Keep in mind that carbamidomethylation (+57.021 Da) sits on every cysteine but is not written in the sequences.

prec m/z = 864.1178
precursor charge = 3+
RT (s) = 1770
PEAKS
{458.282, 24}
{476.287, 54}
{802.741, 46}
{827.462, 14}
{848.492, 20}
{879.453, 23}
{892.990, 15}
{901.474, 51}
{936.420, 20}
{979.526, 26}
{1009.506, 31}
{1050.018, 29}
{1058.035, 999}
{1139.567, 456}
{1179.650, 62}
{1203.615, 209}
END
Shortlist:
- AIKYPSEHRDVDSLMSFVNLLR | 0.90
Elemental formula: C115H184N32O34S; Calculated mass: 2589.3373 Da; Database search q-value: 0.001; Measured neutral mass: 2589.332 Da; Order not shown by the fragments: A1-I2, S6-E7, H8-D12, S13-L14, S16-R22
Marked peaks:
458.282	b4-H2O+
476.287	b4+
802.741	y20+++
848.492	y7+
901.474	y15++
979.526	y8+
1009.506	y17++
1058.035	y18++
1139.567	y19++
1179.650	y10+
1203.615	y20++

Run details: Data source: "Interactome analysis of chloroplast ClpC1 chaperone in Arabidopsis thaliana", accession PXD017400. The specimen is from Arabidopsis thaliana. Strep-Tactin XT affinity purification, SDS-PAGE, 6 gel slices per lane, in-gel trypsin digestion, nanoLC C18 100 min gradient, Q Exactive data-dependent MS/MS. Proteolysis was carried out with trypsin. Data were collected on Q Exactive.